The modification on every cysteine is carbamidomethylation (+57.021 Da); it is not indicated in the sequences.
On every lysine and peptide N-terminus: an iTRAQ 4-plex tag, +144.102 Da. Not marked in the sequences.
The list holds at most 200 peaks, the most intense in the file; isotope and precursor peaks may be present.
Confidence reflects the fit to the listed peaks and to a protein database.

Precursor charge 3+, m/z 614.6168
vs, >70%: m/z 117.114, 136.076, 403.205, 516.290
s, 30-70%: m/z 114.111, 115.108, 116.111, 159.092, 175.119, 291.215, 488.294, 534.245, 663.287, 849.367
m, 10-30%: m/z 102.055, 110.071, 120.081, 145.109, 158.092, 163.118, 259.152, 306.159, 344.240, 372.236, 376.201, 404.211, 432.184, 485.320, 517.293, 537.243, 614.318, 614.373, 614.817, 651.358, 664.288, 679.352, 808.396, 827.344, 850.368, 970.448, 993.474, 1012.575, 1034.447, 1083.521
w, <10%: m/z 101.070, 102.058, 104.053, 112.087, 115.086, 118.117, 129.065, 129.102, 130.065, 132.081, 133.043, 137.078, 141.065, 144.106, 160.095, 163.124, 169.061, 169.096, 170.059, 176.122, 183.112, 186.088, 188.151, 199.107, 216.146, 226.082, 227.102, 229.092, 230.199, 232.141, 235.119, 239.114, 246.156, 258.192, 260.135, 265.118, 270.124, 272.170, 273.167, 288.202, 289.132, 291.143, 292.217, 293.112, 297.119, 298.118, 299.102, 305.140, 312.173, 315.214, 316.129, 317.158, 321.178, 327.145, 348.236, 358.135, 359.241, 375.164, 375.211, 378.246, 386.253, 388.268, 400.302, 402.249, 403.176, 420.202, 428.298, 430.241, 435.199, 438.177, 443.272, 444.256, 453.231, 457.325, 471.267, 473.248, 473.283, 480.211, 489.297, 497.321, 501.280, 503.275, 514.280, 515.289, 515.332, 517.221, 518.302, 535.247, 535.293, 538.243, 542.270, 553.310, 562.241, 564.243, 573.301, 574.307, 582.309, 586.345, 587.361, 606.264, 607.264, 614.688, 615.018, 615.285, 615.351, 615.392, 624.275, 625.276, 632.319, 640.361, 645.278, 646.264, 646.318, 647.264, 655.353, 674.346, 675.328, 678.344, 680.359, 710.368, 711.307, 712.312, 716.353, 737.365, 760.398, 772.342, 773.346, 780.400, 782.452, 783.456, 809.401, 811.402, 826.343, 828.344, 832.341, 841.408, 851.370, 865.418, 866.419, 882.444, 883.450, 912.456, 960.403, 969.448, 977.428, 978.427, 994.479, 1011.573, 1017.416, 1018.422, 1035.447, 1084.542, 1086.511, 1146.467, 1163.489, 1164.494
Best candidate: SGNIYEGQWENNMR
How sure: confident
Calculated mass: 1840.8284 Da
Precursor error: +0.1 ppm
Explained intensity: 60%
Cleavages seen: 12 of 13
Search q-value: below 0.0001
Protein: Radial spoke head 10 homolog B (Rsph10b, E9PYQ0)
Measured neutral mass: 1840.829 Da
Order taken from the database: G2-N3
Assigned peaks:
175.119	y1
306.159	y2
420.202	y3
534.245	y4
663.287	y5
849.367	y6
977.428	y7
1034.447	y8
1163.489	y9
232.141	b1
403.205	b3
516.290	b4
679.352	b5
808.396	b6
865.418	b7
993.474	b8
158.092	y1-NH3
289.132	y2-NH3
403.176	y3-NH3
517.221	y4-NH3
645.278	y5-H2O
646.264	y5-NH3
832.341	y6-NH3
960.403	y7-NH3
480.211	y7-H2O 2+
1017.416	y8-NH3
1146.467	y9-NH3
375.211	a3
488.294	a4
651.358	a5
780.400	a6
186.088	int. GQ
229.092	int. NN
265.118	int. YE-CO
293.112	int. YE
298.118	int. WE-H2O
316.129	int. WE
358.135	int. ENN
101.070	imm(Q)
102.055	imm(E)
104.053	imm(M)
112.087	imm(R-NH3)
136.076	imm(Y)
159.092	imm(W)
145.109	whole tag
114.111	reporter
115.108	reporter
116.111	reporter
117.114	reporter
118.117	reporter M+1
137.078	imm(Y) M+1
160.095	imm(W) M+1
176.122	y1 M+1
404.211	b3 M+1
489.297	a4 M+1
517.293	b4 M+1
535.247	y4 M+1
647.264	y5-NH3 M+1
664.288	y5 M+1
680.359	b5 M+1
809.401	b6 M+1
850.368	y6 M+1
851.370	y6 M+2
866.419	b7 M+1
978.427	y7 M+1
994.479	b8 M+1
1018.422	y8-NH3 M+1
1035.447	y8 M+1
1164.494	y9 M+1

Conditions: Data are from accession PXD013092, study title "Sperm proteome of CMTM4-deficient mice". The biological source of the sample is Mus musculus. The peptides result from digestion with trypsin. Acquired on Q Exactive.